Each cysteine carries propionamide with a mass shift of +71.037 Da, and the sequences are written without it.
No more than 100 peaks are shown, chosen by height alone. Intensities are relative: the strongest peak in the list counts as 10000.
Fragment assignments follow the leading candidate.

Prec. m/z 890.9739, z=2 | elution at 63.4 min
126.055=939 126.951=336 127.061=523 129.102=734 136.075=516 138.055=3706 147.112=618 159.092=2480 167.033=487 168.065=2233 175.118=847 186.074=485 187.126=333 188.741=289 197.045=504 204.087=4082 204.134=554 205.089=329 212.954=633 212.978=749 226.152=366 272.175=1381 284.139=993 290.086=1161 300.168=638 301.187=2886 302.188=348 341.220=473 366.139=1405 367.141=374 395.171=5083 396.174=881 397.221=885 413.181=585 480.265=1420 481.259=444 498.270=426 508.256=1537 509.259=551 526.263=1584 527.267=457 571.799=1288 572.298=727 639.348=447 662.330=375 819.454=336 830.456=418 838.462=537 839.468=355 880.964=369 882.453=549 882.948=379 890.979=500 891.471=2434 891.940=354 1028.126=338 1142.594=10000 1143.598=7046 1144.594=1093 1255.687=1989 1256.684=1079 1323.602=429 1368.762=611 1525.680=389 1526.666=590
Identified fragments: y1 +R at 175.118 | y6 at 830.456 | y9 +PSQ at 1142.594 | y9(2+) at 571.799 | y10 +L at 1255.687 | y11 +L at 1368.762 | b3 +EPW at 413.181 | b4 +L at 526.263 | b5 +L at 639.348 | b3-H2O at 395.171 | b4-H2O at 508.256 | a4 at 498.270 | parent-NH3(2+) at 882.453 | WL-CO internal at 272.175 | PW internal at 284.139 | WL internal at 300.168 | PWL internal at 397.221 | immonium Y at 136.075 | immonium W at 159.092 | b3-H2O+i at 396.174 | b4-H2O+i at 509.259 | b4+i at 527.267 | y9(2+)+i at 572.298 | parent-NH3(2+)+i at 882.948 | y9+i at 1143.598 | y9+2i at 1144.594 | y10+i at 1256.684
Candidate: EPWLLPSQYHEIIR
Assignment confidence: 90%
Not ruled out: nothing close
PTMs: none
Molecular formula: C84H125N21O22
Monoisotopic mass: 1779.9308 Da
Precursor mass error: +1.4 ppm
Share of listed intensity explained: 57%
Backbone bonds with an ion: 5 of 13
Protein match: Neutral alpha-glucosidase AB (GANAB, F1N6Y1)
Taxon: Bos taurus
Residues the ladder does not order: E1-W3, P6-Q8, Y9-I13

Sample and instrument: In terms of species, the sample is from Bos taurus. Sample conditions: strain: German Holstein; material: kidney cortex and medulla; medium: total mixed ration, 15% crude protein. For digestion, trypsin was used. Which instrument? Q Exactive HF.